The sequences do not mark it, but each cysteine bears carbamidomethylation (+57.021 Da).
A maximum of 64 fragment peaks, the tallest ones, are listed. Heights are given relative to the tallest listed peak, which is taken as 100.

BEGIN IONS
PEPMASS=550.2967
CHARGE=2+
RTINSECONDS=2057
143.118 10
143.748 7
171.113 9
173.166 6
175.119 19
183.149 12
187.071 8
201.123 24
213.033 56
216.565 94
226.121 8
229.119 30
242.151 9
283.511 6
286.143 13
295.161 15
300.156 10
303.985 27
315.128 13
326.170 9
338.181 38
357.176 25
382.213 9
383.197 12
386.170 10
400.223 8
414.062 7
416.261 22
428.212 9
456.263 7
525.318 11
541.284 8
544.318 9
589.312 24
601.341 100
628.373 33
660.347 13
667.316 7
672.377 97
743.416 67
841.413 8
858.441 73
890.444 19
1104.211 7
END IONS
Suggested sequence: AGLDAAGQGALR, near certain
Mods: none
Formula: C45H78N16O16
Calculated monoisotopic mass: 1098.5782 Da
Mass error: +0.6 ppm
Matched intensity: 54%
Bond coverage: 7 of 11
Protein's organism: Danio rerio
Observed mass: 1098.579 Da
Order taken from the database: A1-L3, G9-L11
Fragment annotation:
* 601.341 = y_6+
* 672.377 = y_7+
* 858.441 = y_9+
* 743.416 = y_8+
* 229.119 = internal-LD
* 357.176 = b_4+
* 201.123 = internal-LD-CO
* 416.261 = y_4+
* 175.119 = y_1+
* 315.128 = internal-DAAG
* 300.156 = internal-LDA
* 143.118 = internal-GL-CO
* 171.113 = internal-GL
* 428.212 = b_5+
* 242.151 = b_3+
* 544.318 = y_5+
* 187.071 = internal-DA
* 841.413 = y_9-NH3+

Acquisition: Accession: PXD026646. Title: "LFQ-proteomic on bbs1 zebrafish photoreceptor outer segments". Material from Danio rerio was analysed. Protease used: trypsin. The fragmentation method was HCD, and the measurements were made on Q Exactive HF.